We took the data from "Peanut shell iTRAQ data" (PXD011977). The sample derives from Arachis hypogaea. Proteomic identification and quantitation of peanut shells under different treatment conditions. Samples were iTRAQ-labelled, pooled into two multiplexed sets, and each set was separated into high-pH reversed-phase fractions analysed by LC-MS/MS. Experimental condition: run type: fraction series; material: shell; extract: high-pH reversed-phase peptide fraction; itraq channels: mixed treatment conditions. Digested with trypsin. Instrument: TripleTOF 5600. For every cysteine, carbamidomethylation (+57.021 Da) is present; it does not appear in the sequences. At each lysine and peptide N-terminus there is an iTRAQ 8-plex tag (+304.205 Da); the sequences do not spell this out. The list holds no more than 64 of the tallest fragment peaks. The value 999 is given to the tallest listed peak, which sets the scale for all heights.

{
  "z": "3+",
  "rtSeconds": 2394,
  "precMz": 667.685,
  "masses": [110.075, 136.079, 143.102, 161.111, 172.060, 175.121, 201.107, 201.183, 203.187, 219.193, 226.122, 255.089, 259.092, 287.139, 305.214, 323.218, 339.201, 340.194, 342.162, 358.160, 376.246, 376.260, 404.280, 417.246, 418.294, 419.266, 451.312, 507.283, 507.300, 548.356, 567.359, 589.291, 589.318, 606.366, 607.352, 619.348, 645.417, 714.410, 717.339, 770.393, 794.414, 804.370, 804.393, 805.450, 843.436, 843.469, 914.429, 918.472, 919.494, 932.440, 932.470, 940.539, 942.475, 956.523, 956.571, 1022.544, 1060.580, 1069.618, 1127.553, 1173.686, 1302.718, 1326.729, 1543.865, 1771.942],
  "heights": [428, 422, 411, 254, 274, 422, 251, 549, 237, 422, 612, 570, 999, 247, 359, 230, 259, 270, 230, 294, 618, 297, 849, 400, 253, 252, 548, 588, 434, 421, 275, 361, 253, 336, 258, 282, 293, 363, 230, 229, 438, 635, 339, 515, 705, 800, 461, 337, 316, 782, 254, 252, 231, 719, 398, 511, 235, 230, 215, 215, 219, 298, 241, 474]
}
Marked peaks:
  175.121 y(1)
  417.246 y(3)
  589.291 y(5)
  717.339 y(6)
  804.393 y(7)
  932.440 y(8)
  404.280 b(1)
  714.410 b(3)
  843.469 b(4)
  956.523 b(5)
  1069.618 b(6)
  287.139 y(2)-NH3
  914.429 y(8)-H2O
  358.160 DIE internal
  305.214 whole tag
Best match: VYFELIQSQGDIER (99%)
Modifications: only the fixed ones | Elemental formula: C83[13C]7H141N22[15N]O28 | Theoretical neutral mass: 2000.0522 Da | Explained intensity: 27% | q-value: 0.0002 | Protein's organism: Arachis hypogaea | Neutral mass: 2000.033 Da | Order taken from the database: Y2-F3, G10-D11, I12-E13